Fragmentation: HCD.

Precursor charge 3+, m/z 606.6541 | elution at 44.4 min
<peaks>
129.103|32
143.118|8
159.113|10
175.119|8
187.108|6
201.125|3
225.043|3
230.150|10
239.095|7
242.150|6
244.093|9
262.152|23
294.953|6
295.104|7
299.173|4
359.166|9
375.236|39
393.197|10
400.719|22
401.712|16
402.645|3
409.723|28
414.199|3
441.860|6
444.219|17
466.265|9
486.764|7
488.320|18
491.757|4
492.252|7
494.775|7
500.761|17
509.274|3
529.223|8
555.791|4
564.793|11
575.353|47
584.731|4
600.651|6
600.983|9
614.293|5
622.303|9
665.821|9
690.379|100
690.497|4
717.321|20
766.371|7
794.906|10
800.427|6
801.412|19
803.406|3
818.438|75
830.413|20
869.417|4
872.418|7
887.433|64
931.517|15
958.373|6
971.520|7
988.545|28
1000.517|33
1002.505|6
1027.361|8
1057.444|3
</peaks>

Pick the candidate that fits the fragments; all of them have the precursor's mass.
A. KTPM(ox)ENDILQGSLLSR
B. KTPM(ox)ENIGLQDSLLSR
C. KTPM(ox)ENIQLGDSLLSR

B fits best. The b and y ion matches total 11 for A, 24 for B and 16 for C.

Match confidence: very high, 99%
Matched peaks: 690.379 [y6], 818.438 [y7], 887.433 [b8], 575.353 [y5], 375.236 [y3], 1000.517 [b9], 409.723 [y7^2], 988.545 [y9], 262.152 [y2], 400.719 [y7-H2O^2], 717.321 [b6], 830.413 [b7], 801.412 [y7-NH3], 488.320 [y4], 444.219 [b8^2], 500.761 [b9^2], 931.517 [y8], 564.793 [b10^2], 794.906 [y14^2], 230.150 [b2], 359.166 [b6^2], 466.265 [y8^2], 600.983 [p-NH3^3], 665.821 [b12^2], 244.093 [internal-EN], 622.303 [b11^2], 175.119 [y1], 971.520 [y9-NH3], 492.252 [b9-NH3^2], 494.775 [y9^2], 600.651 [p-H2O^3], 242.150 [internal-LQ], 800.427 [y7-H2O], 299.173 [internal-GLQ], 491.757 [b9-H2O^2], 555.791 [b10-H2O^2], 869.417 [b8-H2O], 414.199 [internal-ENIG], 201.125 [internal-SL]